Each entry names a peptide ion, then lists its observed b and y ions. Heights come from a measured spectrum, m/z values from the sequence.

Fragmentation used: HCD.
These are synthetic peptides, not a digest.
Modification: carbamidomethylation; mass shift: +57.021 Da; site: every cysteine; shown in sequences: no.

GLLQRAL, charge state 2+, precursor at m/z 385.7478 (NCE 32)
* m/z 132.102 ab 30 ann y1
* m/z 171.113 ab 120 ann b2
* m/z 203.139 ab 20 ann y2
* m/z 284.197 ab 10 ann b3
* m/z 300.695 ab 30 ann y5++
* m/z 359.240 ab 170 ann y3
* m/z 487.299 ab 839 ann y4
* m/z 568.357 ab 30 ann b5
* m/z 600.383 ab 999 ann y5

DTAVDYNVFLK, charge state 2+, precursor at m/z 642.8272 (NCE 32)
* m/z 147.113 ab 370 ann y1
* m/z 217.082 ab 310 ann b2
* m/z 260.197 ab 170 ann y2
* m/z 288.119 ab 350 ann b3
* m/z 387.187 ab 70 ann b4
* m/z 407.265 ab 500 ann y3
* m/z 506.334 ab 100 ann y4
* m/z 620.377 ab 90 ann y5
* m/z 783.440 ab 490 ann y6
* m/z 878.389 ab 50 ann b8
* m/z 898.467 ab 999 ann y7
* m/z 997.535 ab 490 ann y8
* m/z 1068.572 ab 440 ann y9

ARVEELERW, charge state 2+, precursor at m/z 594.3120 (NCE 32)
* m/z 205.097 ab 400 ann y1
* m/z 228.146 ab 300 ann b2
* m/z 361.198 ab 500 ann y2
* m/z 456.257 ab 400 ann b4
* m/z 490.241 ab 100 ann y3
* m/z 492.267 ab 999 ann b8++
* m/z 558.793 ab 100 ann y8++
* m/z 585.299 ab 799 ann b5
* m/z 603.325 ab 400 ann y4
* m/z 698.383 ab 400 ann b6
* m/z 732.367 ab 400 ann y5
* m/z 827.426 ab 899 ann b7
* m/z 861.410 ab 500 ann y6
* m/z 960.479 ab 699 ann y7

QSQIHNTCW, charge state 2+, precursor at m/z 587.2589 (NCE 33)
* m/z 205.097 ab 999 ann y1
* m/z 216.098 ab 220 ann b2
* m/z 344.156 ab 170 ann b3
* m/z 365.128 ab 969 ann y2
* m/z 405.199 ab 70 ann b7++
* m/z 466.175 ab 70 ann y3
* m/z 594.299 ab 180 ann b5
* m/z 708.342 ab 130 ann b6
* m/z 717.277 ab 490 ann y5
* m/z 809.390 ab 310 ann b7
* m/z 830.361 ab 130 ann y6
* m/z 958.420 ab 130 ann y7
* m/z 969.421 ab 240 ann b8
* m/z 1045.452 ab 230 ann y8